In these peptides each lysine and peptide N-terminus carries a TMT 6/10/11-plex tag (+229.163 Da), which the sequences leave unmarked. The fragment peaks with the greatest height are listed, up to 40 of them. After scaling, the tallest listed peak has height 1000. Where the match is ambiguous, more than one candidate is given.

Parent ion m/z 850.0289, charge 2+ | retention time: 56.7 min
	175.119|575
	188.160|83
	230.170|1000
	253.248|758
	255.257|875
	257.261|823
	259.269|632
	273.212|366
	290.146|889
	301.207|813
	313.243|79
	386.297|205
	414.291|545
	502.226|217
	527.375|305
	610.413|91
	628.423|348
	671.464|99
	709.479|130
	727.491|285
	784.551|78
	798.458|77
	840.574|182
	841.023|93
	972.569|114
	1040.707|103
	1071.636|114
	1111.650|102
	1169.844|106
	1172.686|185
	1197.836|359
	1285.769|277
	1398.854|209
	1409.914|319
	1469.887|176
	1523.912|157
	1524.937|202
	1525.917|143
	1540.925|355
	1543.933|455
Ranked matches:
1. AILTVLKPDDR: 0.99
Chemical formula: C71[13C]8H137N17[15N]2O21
Calculated monoisotopic mass: 1698.0446 Da
Precursor mass error: -0.8 ppm
Matched intensity: 62%
Ion assignments:
* 175.119 = y1
* 230.170 = whole tag
* 273.212 = a1
* 290.146 = y2
* 301.207 = b1
* 386.297 = a2
* 414.291 = b2
* 502.226 = y4
* 527.375 = b3
* 610.413 = b4-18
* 628.423 = b4
* 671.464 = int(TVLK)
* 709.479 = b5-18
* 727.491 = b5
* 840.574 = b6
* 841.023 = precursor-18(2+)
* 972.569 = y6
* 1071.636 = y7
* 1169.844 = a7
* 1172.686 = y8
* 1197.836 = b7
* 1285.769 = y9
* 1398.854 = y10
* 1409.914 = b9
* 1524.937 = b10

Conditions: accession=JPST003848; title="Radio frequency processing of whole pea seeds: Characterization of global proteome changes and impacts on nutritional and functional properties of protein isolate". In terms of species, the sample is from Lathyrus oleraceus subsp. oleraceus. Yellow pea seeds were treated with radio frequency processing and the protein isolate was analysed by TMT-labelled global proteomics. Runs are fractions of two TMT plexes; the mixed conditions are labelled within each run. Sample details: material: seed protein isolate. Digestion enzyme: trypsin. Mass spectrometer: Q Exactive.